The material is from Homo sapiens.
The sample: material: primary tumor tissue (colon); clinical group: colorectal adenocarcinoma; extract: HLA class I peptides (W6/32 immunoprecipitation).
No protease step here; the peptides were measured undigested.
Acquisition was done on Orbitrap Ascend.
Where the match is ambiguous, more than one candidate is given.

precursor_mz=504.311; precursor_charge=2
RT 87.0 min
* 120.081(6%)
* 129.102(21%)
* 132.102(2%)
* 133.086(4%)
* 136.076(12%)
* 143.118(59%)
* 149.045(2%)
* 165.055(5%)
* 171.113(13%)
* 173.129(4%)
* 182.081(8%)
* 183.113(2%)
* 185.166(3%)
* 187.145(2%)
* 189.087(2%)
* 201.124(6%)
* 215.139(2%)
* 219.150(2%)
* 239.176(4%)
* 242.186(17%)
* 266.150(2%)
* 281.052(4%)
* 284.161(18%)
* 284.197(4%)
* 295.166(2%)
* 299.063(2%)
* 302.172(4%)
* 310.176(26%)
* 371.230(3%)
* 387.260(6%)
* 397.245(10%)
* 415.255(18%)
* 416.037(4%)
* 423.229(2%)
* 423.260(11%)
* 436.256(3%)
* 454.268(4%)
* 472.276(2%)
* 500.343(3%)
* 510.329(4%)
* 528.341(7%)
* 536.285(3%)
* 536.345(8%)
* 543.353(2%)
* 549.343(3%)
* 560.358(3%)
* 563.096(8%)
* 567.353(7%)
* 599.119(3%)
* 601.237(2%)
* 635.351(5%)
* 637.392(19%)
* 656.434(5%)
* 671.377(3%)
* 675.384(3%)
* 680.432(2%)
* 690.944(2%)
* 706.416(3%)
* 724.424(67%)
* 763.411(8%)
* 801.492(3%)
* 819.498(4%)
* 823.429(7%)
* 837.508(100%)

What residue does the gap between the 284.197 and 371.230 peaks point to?
It works out to 87.033, which fits serine (S) (residue mass 87.032).

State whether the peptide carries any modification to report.
No reportable modification.

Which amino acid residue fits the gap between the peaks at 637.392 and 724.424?
The spacing of 87.032 matches serine (S), whose residue mass is 87.032.

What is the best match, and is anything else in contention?
#1 AVISTILKY 99%

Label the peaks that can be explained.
{"imm(Y)": 136.076, "a2": 143.118, "b2": 171.113, "int. IS-CO": 173.129, "y1": 182.081, "int. IS-H2O": 183.113, "int. TI-CO": 187.145, "int. ST": 189.087, "int. IS": 201.124, "int. TI": 215.139, "int. LK": 242.186, "int. IST-H2O": 284.161, "b3": 284.197, "int. IST": 302.172, "y2": 310.176, "b4": 371.230, "int. ISTI": 415.255, "y3": 423.260, "b5-H2O": 454.268, "b5": 472.276, "y4": 536.345, "b6-H2O": 567.353, "y5": 637.392, "b7-H2O": 680.432, "y6-H2O": 706.416, "y6": 724.424, "y7-H2O": 819.498, "y7": 837.508}
Probably mixed in: VHDALVQII (2+, m/z 504.30): y1 132.102, b5 536.285, b6 635.351, y6 656.434, b7 763.411